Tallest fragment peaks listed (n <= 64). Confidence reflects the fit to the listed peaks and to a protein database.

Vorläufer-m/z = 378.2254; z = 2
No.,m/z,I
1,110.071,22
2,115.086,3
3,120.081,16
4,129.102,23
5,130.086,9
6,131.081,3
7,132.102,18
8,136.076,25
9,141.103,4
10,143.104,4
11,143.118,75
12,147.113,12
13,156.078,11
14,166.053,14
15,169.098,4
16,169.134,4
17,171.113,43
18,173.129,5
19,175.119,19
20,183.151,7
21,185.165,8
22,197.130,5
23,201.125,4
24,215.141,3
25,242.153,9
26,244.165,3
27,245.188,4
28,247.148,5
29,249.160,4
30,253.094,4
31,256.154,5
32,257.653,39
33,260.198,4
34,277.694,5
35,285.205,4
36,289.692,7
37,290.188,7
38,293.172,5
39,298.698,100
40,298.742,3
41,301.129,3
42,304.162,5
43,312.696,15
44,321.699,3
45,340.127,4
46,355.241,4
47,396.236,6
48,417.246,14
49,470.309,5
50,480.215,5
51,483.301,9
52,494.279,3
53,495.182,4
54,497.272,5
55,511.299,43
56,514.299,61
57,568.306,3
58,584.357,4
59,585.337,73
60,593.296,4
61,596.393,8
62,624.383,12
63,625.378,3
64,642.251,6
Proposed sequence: AVAPIER [98%]
Modifications: none
Monoisotopic mass: 754.4337 Da
Error: +3.3 ppm
Matched intensity: 42%
Bonds covered: 5 of 6
Precursor neutral mass: 754.436 Da
Termini: one end was not made by the enzyme
What each peak is: 175.12 [y1], 304.16 [y2], 417.25 [y3], 514.30 [y4], 257.65 [y4²⁺], 585.34 [y5], 293.17 [y5²⁺], 171.11 [b2], 242.15 [b3], 497.27 [y4-NH3], 568.31 [y5-NH3], 143.12 [a2], 141.10 [internal AP-CO], 169.10 [internal AP]

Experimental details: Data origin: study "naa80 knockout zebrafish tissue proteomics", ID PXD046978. Sample: Danio rerio. Tissue lysis in NP-40 buffer, reduction/alkylation, protein aggregation capture on magnetic beads, trypsin/LysC digestion, C18 desalting; nanoLC 50 cm C18, 195 min gradient, Orbitrap Exploris 480 DDA Top15 HCD. Sample conditions: material: gut; genotype: wild type. Proteolytic enzyme: trypsin. Fragmentation was carried out by HCD, with Orbitrap Exploris 480 as the instrument.